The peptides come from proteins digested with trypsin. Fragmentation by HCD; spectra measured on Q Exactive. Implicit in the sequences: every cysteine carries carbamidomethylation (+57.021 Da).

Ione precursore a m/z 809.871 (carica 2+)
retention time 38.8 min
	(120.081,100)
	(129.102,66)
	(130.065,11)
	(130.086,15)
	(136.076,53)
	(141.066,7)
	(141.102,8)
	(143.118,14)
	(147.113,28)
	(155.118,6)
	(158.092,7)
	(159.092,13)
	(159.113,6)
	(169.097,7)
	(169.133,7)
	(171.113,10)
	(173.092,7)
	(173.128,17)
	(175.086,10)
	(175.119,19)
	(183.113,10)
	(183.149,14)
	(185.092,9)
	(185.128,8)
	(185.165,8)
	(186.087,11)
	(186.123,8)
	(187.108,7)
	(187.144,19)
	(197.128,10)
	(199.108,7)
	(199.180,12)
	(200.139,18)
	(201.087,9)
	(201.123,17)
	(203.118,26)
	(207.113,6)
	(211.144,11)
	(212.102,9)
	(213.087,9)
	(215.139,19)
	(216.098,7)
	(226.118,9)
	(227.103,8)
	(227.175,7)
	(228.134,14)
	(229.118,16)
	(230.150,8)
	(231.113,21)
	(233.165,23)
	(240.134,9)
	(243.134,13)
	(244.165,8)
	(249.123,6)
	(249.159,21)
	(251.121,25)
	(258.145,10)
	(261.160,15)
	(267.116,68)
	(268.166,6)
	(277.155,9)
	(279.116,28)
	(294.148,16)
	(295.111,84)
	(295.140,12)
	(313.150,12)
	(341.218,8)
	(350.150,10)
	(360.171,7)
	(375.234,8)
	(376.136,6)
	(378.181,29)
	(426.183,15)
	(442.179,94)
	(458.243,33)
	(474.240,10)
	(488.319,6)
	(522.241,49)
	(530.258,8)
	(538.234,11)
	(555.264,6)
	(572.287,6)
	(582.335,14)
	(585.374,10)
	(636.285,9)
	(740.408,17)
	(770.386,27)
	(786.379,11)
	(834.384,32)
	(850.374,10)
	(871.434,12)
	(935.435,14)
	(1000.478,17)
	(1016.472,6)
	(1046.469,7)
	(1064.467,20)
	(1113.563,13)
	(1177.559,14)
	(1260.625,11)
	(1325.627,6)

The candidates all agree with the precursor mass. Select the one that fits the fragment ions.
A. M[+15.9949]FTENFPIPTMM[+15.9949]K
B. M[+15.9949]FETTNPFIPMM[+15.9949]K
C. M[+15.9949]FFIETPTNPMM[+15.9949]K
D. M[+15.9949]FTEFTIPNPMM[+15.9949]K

C, namely M[+15.9949]FFIETPTNPMM[+15.9949]K.

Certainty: 0.95
Marked peaks:
120.081: imm(F)
129.102: y1-18
130.086: y1-17
147.113: y1
230.150: y2-64
231.113: b2-64
267.116: a2
294.148: y2
295.111: b2
295.140: internal PTN-18
313.150: internal PTN
376.136: internal PMM[+15.9949]
378.181: b3-64
442.179: b3
458.243: y4-64
522.241: y4
555.264: b4
572.287: y5-64
636.285: y5
770.386: y7-64
834.384: y7
871.434: y8-64
935.435: y8
1000.478: y9-64
1046.469: y9-18
1064.467: y9
1113.563: y10-64
1177.559: y10
1260.625: y11-64